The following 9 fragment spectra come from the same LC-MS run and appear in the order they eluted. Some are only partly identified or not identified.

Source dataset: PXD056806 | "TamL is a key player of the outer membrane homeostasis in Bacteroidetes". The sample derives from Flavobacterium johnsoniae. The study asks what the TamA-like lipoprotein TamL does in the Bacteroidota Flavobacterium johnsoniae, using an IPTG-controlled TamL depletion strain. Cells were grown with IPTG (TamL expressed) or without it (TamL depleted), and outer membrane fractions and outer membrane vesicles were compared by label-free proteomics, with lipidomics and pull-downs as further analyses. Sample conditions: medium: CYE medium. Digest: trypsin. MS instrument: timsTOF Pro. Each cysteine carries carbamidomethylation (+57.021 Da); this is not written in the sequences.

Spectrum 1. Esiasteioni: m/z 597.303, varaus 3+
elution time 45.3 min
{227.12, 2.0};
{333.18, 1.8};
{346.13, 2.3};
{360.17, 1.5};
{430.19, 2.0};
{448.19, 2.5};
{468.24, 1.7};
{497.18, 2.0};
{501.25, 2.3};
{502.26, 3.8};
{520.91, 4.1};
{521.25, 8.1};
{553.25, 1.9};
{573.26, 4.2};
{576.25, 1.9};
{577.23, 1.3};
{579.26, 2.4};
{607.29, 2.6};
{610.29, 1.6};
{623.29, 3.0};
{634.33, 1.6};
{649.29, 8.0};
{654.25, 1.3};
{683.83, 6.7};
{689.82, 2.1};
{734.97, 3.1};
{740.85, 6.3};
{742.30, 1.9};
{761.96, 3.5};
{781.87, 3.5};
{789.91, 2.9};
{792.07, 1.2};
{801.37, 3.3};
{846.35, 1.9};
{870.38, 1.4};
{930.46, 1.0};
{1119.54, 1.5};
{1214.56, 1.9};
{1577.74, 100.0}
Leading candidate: IVPNFTDKNLAEDGEK, 0.90
Formula: C78H124N20O28 | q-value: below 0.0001 | Taxon: Flavobacterium johnsoniae | Precursor neutral mass: 1788.887 Da | Residues the ladder does not order: I1-V2, T6-D7, K8-D13, G14-K16
Ions assigned:
{227.12, 2.0} = ?;
{333.18, 1.8} = y3;
{346.13, 2.3} = ?;
{360.17, 1.5} = ?;
{430.19, 2.0} = y4-H2O;
{448.19, 2.5} = ?;
{468.24, 1.7} = ?;
{497.18, 2.0} = ?;
{501.25, 2.3} = ?;
{502.26, 3.8} = y9^2+;
{520.91, 4.1} = ?;
{521.25, 8.1} = ?;
{553.25, 1.9} = ?;
{573.26, 4.2} = ?;
{576.25, 1.9} = ?;
{577.23, 1.3} = ?;
{579.26, 2.4} = ?;
{607.29, 2.6} = ?;
{610.29, 1.6} = y11^2+;
{623.29, 3.0} = ?;
{634.33, 1.6} = ?;
{649.29, 8.0} = ?;
{654.25, 1.3} = ?;
{683.83, 6.7} = y12^2+;
{689.82, 2.1} = ?;
{734.97, 3.1} = ?;
{740.85, 6.3} = y13^2+;
{742.30, 1.9} = ?;
{761.96, 3.5} = ?;
{781.87, 3.5} = ?;
{789.91, 2.9} = ?;
{792.07, 1.2} = ?;
{801.37, 3.3} = ?;
{846.35, 1.9} = ?;
{870.38, 1.4} = ?;
{930.46, 1.0} = ?;
{1119.54, 1.5} = ?;
{1214.56, 1.9} = ?;
{1577.74, 100.0} = y14

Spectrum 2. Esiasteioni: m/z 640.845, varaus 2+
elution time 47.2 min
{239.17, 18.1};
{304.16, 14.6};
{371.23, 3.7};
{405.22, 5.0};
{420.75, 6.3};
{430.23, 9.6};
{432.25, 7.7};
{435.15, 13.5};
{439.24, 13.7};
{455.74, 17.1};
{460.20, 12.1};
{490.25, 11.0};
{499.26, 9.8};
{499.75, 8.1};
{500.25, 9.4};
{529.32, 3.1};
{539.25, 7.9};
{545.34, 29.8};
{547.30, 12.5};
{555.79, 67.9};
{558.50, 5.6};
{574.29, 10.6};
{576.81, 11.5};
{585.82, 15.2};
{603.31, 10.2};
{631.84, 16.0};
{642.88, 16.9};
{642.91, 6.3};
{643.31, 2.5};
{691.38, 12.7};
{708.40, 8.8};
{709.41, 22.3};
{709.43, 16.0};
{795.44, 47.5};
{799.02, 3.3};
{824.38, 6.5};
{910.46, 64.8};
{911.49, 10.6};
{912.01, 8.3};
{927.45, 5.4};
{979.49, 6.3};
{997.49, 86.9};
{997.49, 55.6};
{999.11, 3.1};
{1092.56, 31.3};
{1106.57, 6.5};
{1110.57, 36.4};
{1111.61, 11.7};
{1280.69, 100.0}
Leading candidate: GLLSDSYLKER, 0.99
Formula: C56H93N15O19 | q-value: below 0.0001 | Taxon: Flavobacterium johnsoniae | Precursor neutral mass: 1279.675 Da | Residues the ladder does not order: G1-L2
Ions assigned:
{239.17, 18.1} = ?;
{304.16, 14.6} = y2;
{371.23, 3.7} = b4;
{405.22, 5.0} = ?;
{420.75, 6.3} = ?;
{430.23, 9.6} = ?;
{432.25, 7.7} = y3;
{435.15, 13.5} = ?;
{439.24, 13.7} = ?;
{455.74, 17.1} = y7^2+;
{460.20, 12.1} = ?;
{490.25, 11.0} = y8-H2O^2+;
{499.26, 9.8} = ?;
{499.75, 8.1} = ?;
{500.25, 9.4} = ?;
{529.32, 3.1} = ?;
{539.25, 7.9} = ?;
{545.34, 29.8} = y4;
{547.30, 12.5} = ?;
{555.79, 67.9} = y9^2+;
{558.50, 5.6} = ?;
{574.29, 10.6} = ?;
{576.81, 11.5} = ?;
{585.82, 15.2} = ?;
{603.31, 10.2} = ?;
{631.84, 16.0} = precursor-H2O^2+;
{642.88, 16.9} = ?;
{642.91, 6.3} = ?;
{643.31, 2.5} = ?;
{691.38, 12.7} = y5-NH3;
{708.40, 8.8} = y5;
{709.41, 22.3} = ?;
{709.43, 16.0} = ?;
{795.44, 47.5} = y6;
{799.02, 3.3} = ?;
{824.38, 6.5} = ?;
{910.46, 64.8} = y7;
{911.49, 10.6} = ?;
{912.01, 8.3} = ?;
{927.45, 5.4} = ?;
{979.49, 6.3} = y8-H2O;
{997.49, 86.9} = ?;
{997.49, 55.6} = y8;
{999.11, 3.1} = ?;
{1092.56, 31.3} = y9-H2O;
{1106.57, 6.5} = b10;
{1110.57, 36.4} = y9;
{1111.61, 11.7} = ?;
{1280.69, 100.0} = precursor

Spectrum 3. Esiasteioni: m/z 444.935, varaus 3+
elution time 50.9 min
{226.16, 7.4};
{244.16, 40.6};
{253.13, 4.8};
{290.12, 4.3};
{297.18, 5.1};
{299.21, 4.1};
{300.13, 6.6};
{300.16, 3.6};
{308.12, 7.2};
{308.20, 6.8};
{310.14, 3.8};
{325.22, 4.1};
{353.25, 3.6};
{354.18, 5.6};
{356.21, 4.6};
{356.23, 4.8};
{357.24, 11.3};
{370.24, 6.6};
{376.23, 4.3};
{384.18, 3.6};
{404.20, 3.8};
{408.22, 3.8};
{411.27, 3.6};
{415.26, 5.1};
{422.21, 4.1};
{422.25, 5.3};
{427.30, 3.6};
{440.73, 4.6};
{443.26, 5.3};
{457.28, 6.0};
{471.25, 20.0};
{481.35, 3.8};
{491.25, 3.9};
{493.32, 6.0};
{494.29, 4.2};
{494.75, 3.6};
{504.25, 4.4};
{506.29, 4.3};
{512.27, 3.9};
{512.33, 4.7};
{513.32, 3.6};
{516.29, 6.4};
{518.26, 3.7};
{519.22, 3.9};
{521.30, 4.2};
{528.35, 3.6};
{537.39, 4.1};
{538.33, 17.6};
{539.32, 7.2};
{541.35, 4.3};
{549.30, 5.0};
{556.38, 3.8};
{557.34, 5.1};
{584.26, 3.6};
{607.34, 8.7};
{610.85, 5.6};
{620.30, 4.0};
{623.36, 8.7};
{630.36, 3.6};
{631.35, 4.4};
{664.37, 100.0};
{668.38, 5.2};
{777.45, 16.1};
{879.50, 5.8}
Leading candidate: LKNVTLGYSLPK, 0.99
Formula: C62H105N15O17 | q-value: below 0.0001 | Precursor neutral mass: 1331.783 Da | Residues the ladder does not order: L1-N3, V4-T5, Y8-S9, P11-K12
Ions assigned:
{226.16, 7.4} = ?;
{244.16, 40.6} = y2;
{253.13, 4.8} = ?;
{290.12, 4.3} = ?;
{297.18, 5.1} = ?;
{299.21, 4.1} = ?;
{300.13, 6.6} = ?;
{300.16, 3.6} = ?;
{308.12, 7.2} = internal GYS;
{308.20, 6.8} = ?;
{310.14, 3.8} = ?;
{325.22, 4.1} = ?;
{353.25, 3.6} = ?;
{354.18, 5.6} = ?;
{356.21, 4.6} = ?;
{356.23, 4.8} = b3;
{357.24, 11.3} = y3;
{370.24, 6.6} = ?;
{376.23, 4.3} = ?;
{384.18, 3.6} = ?;
{404.20, 3.8} = ?;
{408.22, 3.8} = ?;
{411.27, 3.6} = ?;
{415.26, 5.1} = ?;
{422.21, 4.1} = ?;
{422.25, 5.3} = ?;
{427.30, 3.6} = ?;
{440.73, 4.6} = ?;
{443.26, 5.3} = ?;
{457.28, 6.0} = ?;
{471.25, 20.0} = ?;
{481.35, 3.8} = ?;
{491.25, 3.9} = ?;
{493.32, 6.0} = ?;
{494.29, 4.2} = ?;
{494.75, 3.6} = ?;
{504.25, 4.4} = ?;
{506.29, 4.3} = ?;
{512.27, 3.9} = ?;
{512.33, 4.7} = ?;
{513.32, 3.6} = ?;
{516.29, 6.4} = ?;
{518.26, 3.7} = ?;
{519.22, 3.9} = ?;
{521.30, 4.2} = ?;
{528.35, 3.6} = ?;
{537.39, 4.1} = ?;
{538.33, 17.6} = b5-H2O;
{539.32, 7.2} = b5-NH3;
{541.35, 4.3} = ?;
{549.30, 5.0} = ?;
{556.38, 3.8} = ?;
{557.34, 5.1} = ?;
{584.26, 3.6} = ?;
{607.34, 8.7} = y5;
{610.85, 5.6} = ?;
{620.30, 4.0} = ?;
{623.36, 8.7} = ?;
{630.36, 3.6} = ?;
{631.35, 4.4} = ?;
{664.37, 100.0} = y6;
{668.38, 5.2} = ?;
{777.45, 16.1} = y7;
{879.50, 5.8} = ?

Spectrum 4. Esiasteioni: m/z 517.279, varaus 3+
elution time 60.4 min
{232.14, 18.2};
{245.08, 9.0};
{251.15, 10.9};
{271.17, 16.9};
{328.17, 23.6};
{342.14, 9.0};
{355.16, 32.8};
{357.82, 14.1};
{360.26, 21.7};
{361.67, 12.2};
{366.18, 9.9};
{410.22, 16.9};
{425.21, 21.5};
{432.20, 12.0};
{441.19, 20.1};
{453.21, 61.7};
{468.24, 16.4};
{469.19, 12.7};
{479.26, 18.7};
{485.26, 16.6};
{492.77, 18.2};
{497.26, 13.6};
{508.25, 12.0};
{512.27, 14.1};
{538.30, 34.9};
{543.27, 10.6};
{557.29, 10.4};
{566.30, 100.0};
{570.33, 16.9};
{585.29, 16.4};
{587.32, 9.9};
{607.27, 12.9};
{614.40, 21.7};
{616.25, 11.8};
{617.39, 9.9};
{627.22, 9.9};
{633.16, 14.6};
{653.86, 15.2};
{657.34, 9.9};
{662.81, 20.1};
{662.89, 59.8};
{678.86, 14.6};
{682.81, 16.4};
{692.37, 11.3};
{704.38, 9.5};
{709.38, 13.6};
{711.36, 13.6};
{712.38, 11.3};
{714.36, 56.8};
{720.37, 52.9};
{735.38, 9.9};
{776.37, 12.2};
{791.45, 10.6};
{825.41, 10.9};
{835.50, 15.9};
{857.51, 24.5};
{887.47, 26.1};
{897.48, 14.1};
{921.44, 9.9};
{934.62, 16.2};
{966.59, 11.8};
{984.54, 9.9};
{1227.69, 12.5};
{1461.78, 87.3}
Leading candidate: SDIHLPGVQEDLVK, 0.90
Formula: C68H112N18O23 | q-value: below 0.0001 | Precursor neutral mass: 1548.815 Da | Residues the ladder does not order: S1-H4, P6-G7, Q9-K14
Ions assigned:
{232.14, 18.2} = ?;
{245.08, 9.0} = ?;
{251.15, 10.9} = ?;
{271.17, 16.9} = ?;
{328.17, 23.6} = ?;
{342.14, 9.0} = ?;
{355.16, 32.8} = ?;
{357.82, 14.1} = ?;
{360.26, 21.7} = ?;
{361.67, 12.2} = ?;
{366.18, 9.9} = internal DIH;
{410.22, 16.9} = b8^2+;
{425.21, 21.5} = ?;
{432.20, 12.0} = ?;
{441.19, 20.1} = ?;
{453.21, 61.7} = b4;
{468.24, 16.4} = ?;
{469.19, 12.7} = ?;
{479.26, 18.7} = internal DIHL;
{485.26, 16.6} = ?;
{492.77, 18.2} = y9^2+;
{497.26, 13.6} = ?;
{508.25, 12.0} = ?;
{512.27, 14.1} = ?;
{538.30, 34.9} = ?;
{543.27, 10.6} = ?;
{557.29, 10.4} = ?;
{566.30, 100.0} = b5;
{570.33, 16.9} = ?;
{585.29, 16.4} = ?;
{587.32, 9.9} = ?;
{607.27, 12.9} = ?;
{614.40, 21.7} = ?;
{616.25, 11.8} = ?;
{617.39, 9.9} = ?;
{627.22, 9.9} = ?;
{633.16, 14.6} = ?;
{653.86, 15.2} = ?;
{657.34, 9.9} = ?;
{662.81, 20.1} = ?;
{662.89, 59.8} = ?;
{678.86, 14.6} = ?;
{682.81, 16.4} = ?;
{692.37, 11.3} = a7;
{704.38, 9.5} = ?;
{709.38, 13.6} = ?;
{711.36, 13.6} = ?;
{712.38, 11.3} = ?;
{714.36, 56.8} = y6-NH3;
{720.37, 52.9} = b7;
{735.38, 9.9} = ?;
{776.37, 12.2} = ?;
{791.45, 10.6} = ?;
{825.41, 10.9} = ?;
{835.50, 15.9} = ?;
{857.51, 24.5} = ?;
{887.47, 26.1} = ?;
{897.48, 14.1} = ?;
{921.44, 9.9} = ?;
{934.62, 16.2} = ?;
{966.59, 11.8} = ?;
{984.54, 9.9} = y9;
{1227.69, 12.5} = ?;
{1461.78, 87.3} = ?

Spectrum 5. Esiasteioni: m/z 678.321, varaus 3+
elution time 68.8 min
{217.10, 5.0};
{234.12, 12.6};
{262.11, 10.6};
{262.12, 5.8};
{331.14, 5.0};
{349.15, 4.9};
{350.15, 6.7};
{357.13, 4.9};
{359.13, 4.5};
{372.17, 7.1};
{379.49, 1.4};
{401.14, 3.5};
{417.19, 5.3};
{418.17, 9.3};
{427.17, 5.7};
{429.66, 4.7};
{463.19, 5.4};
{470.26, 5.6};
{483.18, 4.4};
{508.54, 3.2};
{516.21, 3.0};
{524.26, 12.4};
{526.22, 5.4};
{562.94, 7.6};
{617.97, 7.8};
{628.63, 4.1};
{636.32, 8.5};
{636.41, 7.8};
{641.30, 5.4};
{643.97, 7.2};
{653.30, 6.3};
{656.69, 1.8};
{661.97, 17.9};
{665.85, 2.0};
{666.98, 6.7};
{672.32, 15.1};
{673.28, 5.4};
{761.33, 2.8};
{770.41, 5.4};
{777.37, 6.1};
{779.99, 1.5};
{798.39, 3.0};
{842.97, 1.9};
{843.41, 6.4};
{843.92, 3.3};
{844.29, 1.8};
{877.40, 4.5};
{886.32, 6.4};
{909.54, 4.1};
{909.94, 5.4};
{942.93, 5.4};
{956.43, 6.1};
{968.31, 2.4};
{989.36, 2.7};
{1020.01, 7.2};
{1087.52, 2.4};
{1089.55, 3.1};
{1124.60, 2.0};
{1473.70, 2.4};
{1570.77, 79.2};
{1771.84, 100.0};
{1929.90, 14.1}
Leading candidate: NFSNPSDFNLQKGDFFR, 0.90
Formula: C92H129N25O28 | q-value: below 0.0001 | Taxon: Flavobacterium johnsoniae | Precursor neutral mass: 2031.941 Da | Residues the ladder does not order: N1-F2, S6-D7, N9-K12, G13-R17
Ions assigned:
{217.10, 5.0} = ?;
{234.12, 12.6} = a2;
{262.11, 10.6} = ?;
{262.12, 5.8} = b2;
{331.14, 5.0} = b3-H2O;
{349.15, 4.9} = b3;
{350.15, 6.7} = ?;
{357.13, 4.9} = ?;
{359.13, 4.5} = ?;
{372.17, 7.1} = ?;
{379.49, 1.4} = ?;
{401.14, 3.5} = ?;
{417.19, 5.3} = ?;
{418.17, 9.3} = ?;
{427.17, 5.7} = ?;
{429.66, 4.7} = ?;
{463.19, 5.4} = b4;
{470.26, 5.6} = ?;
{483.18, 4.4} = ?;
{508.54, 3.2} = ?;
{516.21, 3.0} = ?;
{524.26, 12.4} = ?;
{526.22, 5.4} = ?;
{562.94, 7.6} = ?;
{617.97, 7.8} = ?;
{628.63, 4.1} = ?;
{636.32, 8.5} = y10^2+;
{636.41, 7.8} = ?;
{641.30, 5.4} = y5;
{643.97, 7.2} = ?;
{653.30, 6.3} = ?;
{656.69, 1.8} = ?;
{661.97, 17.9} = ?;
{665.85, 2.0} = ?;
{666.98, 6.7} = ?;
{672.32, 15.1} = precursor-H2O^3+;
{673.28, 5.4} = ?;
{761.33, 2.8} = ?;
{770.41, 5.4} = ?;
{777.37, 6.1} = y13-NH3^2+;
{779.99, 1.5} = ?;
{798.39, 3.0} = ?;
{842.97, 1.9} = ?;
{843.41, 6.4} = ?;
{843.92, 3.3} = ?;
{844.29, 1.8} = ?;
{877.40, 4.5} = ?;
{886.32, 6.4} = ?;
{909.54, 4.1} = ?;
{909.94, 5.4} = ?;
{942.93, 5.4} = ?;
{956.43, 6.1} = ?;
{968.31, 2.4} = ?;
{989.36, 2.7} = ?;
{1020.01, 7.2} = ?;
{1087.52, 2.4} = ?;
{1089.55, 3.1} = ?;
{1124.60, 2.0} = y9;
{1473.70, 2.4} = y12;
{1570.77, 79.2} = y13;
{1771.84, 100.0} = y15;
{1929.90, 14.1} = ?

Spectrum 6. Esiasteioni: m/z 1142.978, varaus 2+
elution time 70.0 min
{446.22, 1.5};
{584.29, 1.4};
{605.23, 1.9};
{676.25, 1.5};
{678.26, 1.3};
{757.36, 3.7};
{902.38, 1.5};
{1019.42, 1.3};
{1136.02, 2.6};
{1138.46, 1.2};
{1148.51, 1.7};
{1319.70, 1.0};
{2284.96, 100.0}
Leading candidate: MSEGAEASFIDQMMSSHPDSK, 0.90
Formula: C93H145N25O36S3 | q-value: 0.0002 | Precursor neutral mass: 2283.941 Da | Residues the ladder does not order: M1-E6, S8-D11, S15-H17, P18-K21
Ions assigned:
{446.22, 1.5} = y4;
{584.29, 1.4} = ?;
{605.23, 1.9} = b6;
{676.25, 1.5} = b7;
{678.26, 1.3} = ?;
{757.36, 3.7} = y7;
{902.38, 1.5} = ?;
{1019.42, 1.3} = y9;
{1136.02, 2.6} = ?;
{1138.46, 1.2} = b11;
{1148.51, 1.7} = ?;
{1319.70, 1.0} = ?;
{2284.96, 100.0} = ?

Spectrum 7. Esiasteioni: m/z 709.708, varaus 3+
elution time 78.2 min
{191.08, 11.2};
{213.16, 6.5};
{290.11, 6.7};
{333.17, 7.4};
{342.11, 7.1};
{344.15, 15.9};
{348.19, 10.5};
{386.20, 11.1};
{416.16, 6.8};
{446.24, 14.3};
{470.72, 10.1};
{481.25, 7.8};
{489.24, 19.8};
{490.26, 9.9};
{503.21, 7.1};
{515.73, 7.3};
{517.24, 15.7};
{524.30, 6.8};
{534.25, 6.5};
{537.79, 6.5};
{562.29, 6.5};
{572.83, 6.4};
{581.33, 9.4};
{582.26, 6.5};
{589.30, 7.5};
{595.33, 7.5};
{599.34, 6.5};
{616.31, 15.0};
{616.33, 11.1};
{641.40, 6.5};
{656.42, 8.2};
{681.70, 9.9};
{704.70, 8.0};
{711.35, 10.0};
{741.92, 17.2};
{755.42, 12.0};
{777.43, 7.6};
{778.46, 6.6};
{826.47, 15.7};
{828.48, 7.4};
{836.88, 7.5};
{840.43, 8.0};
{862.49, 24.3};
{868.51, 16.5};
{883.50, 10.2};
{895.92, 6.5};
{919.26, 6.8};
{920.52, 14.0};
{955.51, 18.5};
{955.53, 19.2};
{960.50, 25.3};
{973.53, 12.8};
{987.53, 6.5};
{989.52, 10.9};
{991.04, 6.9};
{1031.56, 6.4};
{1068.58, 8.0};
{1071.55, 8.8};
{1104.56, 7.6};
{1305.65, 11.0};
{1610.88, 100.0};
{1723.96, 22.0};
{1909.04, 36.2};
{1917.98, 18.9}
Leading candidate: SMANIGAFVAADKTVIDYLK, 0.90
Formula: C96H155N23O29S | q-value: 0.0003 | Precursor neutral mass: 2126.102 Da | Residues the ladder does not order: S1-M2, F8-K20
Ions assigned:
{191.08, 11.2} = a2;
{213.16, 6.5} = ?;
{290.11, 6.7} = b3;
{333.17, 7.4} = ?;
{342.11, 7.1} = ?;
{344.15, 15.9} = ?;
{348.19, 10.5} = ?;
{386.20, 11.1} = internal AADK;
{416.16, 6.8} = ?;
{446.24, 14.3} = ?;
{470.72, 10.1} = ?;
{481.25, 7.8} = ?;
{489.24, 19.8} = a5;
{490.26, 9.9} = ?;
{503.21, 7.1} = ?;
{515.73, 7.3} = ?;
{517.24, 15.7} = b5;
{524.30, 6.8} = ?;
{534.25, 6.5} = ?;
{537.79, 6.5} = ?;
{562.29, 6.5} = ?;
{572.83, 6.4} = ?;
{581.33, 9.4} = ?;
{582.26, 6.5} = ?;
{589.30, 7.5} = ?;
{595.33, 7.5} = ?;
{599.34, 6.5} = ?;
{616.31, 15.0} = ?;
{616.33, 11.1} = ?;
{641.40, 6.5} = ?;
{656.42, 8.2} = ?;
{681.70, 9.9} = ?;
{704.70, 8.0} = ?;
{711.35, 10.0} = ?;
{741.92, 17.2} = y13^2+;
{755.42, 12.0} = ?;
{777.43, 7.6} = y14^2+;
{778.46, 6.6} = ?;
{826.47, 15.7} = ?;
{828.48, 7.4} = ?;
{836.88, 7.5} = ?;
{840.43, 8.0} = ?;
{862.49, 24.3} = y16^2+;
{868.51, 16.5} = ?;
{883.50, 10.2} = ?;
{895.92, 6.5} = ?;
{919.26, 6.8} = ?;
{920.52, 14.0} = ?;
{955.51, 18.5} = ?;
{955.53, 19.2} = ?;
{960.50, 25.3} = ?;
{973.53, 12.8} = ?;
{987.53, 6.5} = ?;
{989.52, 10.9} = ?;
{991.04, 6.9} = ?;
{1031.56, 6.4} = ?;
{1068.58, 8.0} = ?;
{1071.55, 8.8} = ?;
{1104.56, 7.6} = ?;
{1305.65, 11.0} = ?;
{1610.88, 100.0} = y15;
{1723.96, 22.0} = y16;
{1909.04, 36.2} = y18;
{1917.98, 18.9} = ?

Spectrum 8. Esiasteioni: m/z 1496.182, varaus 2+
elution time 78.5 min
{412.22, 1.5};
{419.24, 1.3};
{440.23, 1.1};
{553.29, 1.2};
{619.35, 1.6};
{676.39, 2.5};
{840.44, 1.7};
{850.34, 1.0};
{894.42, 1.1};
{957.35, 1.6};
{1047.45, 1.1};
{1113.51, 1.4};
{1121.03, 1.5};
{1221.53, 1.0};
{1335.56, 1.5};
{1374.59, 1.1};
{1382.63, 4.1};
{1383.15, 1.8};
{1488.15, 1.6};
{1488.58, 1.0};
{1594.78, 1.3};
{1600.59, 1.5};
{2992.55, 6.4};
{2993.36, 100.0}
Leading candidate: DLPNIDPESMYTSGNGQGFEYGSLPFR, 0.60
Precursor neutral mass: 2990.349 Da
Ions assigned:
{412.22, 1.5} = ?;
{419.24, 1.3} = y3;
{440.23, 1.1} = ?;
{553.29, 1.2} = b5;
{619.35, 1.6} = y5;
{676.39, 2.5} = ?;
{840.44, 1.7} = ?;
{850.34, 1.0} = ?;
{894.42, 1.1} = b8;
{957.35, 1.6} = ?;
{1047.45, 1.1} = ?;
{1113.51, 1.4} = ?;
{1121.03, 1.5} = ?;
{1221.53, 1.0} = ?;
{1335.56, 1.5} = ?;
{1374.59, 1.1} = ?;
{1382.63, 4.1} = ?;
{1383.15, 1.8} = ?;
{1488.15, 1.6} = ?;
{1488.58, 1.0} = ?;
{1594.78, 1.3} = ?;
{1600.59, 1.5} = ?;
{2992.55, 6.4} = ?;
{2993.36, 100.0} = ?

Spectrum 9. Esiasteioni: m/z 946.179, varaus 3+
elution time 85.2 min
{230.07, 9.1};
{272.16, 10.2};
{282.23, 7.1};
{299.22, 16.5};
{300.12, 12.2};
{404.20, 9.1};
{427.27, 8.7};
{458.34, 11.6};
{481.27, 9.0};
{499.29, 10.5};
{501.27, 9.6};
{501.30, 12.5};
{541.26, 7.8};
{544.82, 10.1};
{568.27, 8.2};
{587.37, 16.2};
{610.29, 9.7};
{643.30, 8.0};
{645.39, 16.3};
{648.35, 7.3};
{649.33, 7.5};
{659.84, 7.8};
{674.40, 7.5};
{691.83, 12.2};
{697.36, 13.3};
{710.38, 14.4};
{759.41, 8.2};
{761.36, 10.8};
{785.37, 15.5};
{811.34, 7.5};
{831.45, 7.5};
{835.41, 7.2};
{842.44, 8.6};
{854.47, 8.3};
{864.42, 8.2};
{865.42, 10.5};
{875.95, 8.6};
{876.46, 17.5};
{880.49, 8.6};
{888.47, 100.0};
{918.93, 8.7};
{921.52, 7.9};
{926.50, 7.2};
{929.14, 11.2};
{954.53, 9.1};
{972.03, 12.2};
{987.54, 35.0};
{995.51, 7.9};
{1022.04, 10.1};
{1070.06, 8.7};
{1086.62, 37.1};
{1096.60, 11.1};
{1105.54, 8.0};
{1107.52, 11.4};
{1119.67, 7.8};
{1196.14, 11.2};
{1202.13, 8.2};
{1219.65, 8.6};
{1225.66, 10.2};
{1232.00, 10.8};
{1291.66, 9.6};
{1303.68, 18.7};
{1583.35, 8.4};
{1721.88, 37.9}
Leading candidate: GQTLVFSYVGLETQNIVVGDAATINVK, 0.90
Formula: C127H206N32O41 | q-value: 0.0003 | Precursor neutral mass: 2835.515 Da | Residues the ladder does not order: G1-V5, F6-V9, G10-I16, D20-A21, A22-K27
Ions assigned:
{230.07, 9.1} = ?;
{272.16, 10.2} = ?;
{282.23, 7.1} = ?;
{299.22, 16.5} = ?;
{300.12, 12.2} = ?;
{404.20, 9.1} = ?;
{427.27, 8.7} = ?;
{458.34, 11.6} = ?;
{481.27, 9.0} = b5-H2O;
{499.29, 10.5} = b5;
{501.27, 9.6} = ?;
{501.30, 12.5} = ?;
{541.26, 7.8} = ?;
{544.82, 10.1} = ?;
{568.27, 8.2} = ?;
{587.37, 16.2} = ?;
{610.29, 9.7} = ?;
{643.30, 8.0} = ?;
{645.39, 16.3} = y6;
{648.35, 7.3} = ?;
{649.33, 7.5} = ?;
{659.84, 7.8} = ?;
{674.40, 7.5} = ?;
{691.83, 12.2} = ?;
{697.36, 13.3} = ?;
{710.38, 14.4} = ?;
{759.41, 8.2} = ?;
{761.36, 10.8} = ?;
{785.37, 15.5} = ?;
{811.34, 7.5} = ?;
{831.45, 7.5} = y8;
{835.41, 7.2} = ?;
{842.44, 8.6} = ?;
{854.47, 8.3} = ?;
{864.42, 8.2} = ?;
{865.42, 10.5} = ?;
{875.95, 8.6} = ?;
{876.46, 17.5} = ?;
{880.49, 8.6} = ?;
{888.47, 100.0} = y9;
{918.93, 8.7} = ?;
{921.52, 7.9} = y18^2+;
{926.50, 7.2} = ?;
{929.14, 11.2} = ?;
{954.53, 9.1} = ?;
{972.03, 12.2} = ?;
{987.54, 35.0} = y10;
{995.51, 7.9} = b9;
{1022.04, 10.1} = ?;
{1070.06, 8.7} = ?;
{1086.62, 37.1} = y11;
{1096.60, 11.1} = ?;
{1105.54, 8.0} = ?;
{1107.52, 11.4} = ?;
{1119.67, 7.8} = ?;
{1196.14, 11.2} = ?;
{1202.13, 8.2} = ?;
{1219.65, 8.6} = ?;
{1225.66, 10.2} = ?;
{1232.00, 10.8} = ?;
{1291.66, 9.6} = ?;
{1303.68, 18.7} = ?;
{1583.35, 8.4} = ?;
{1721.88, 37.9} = ?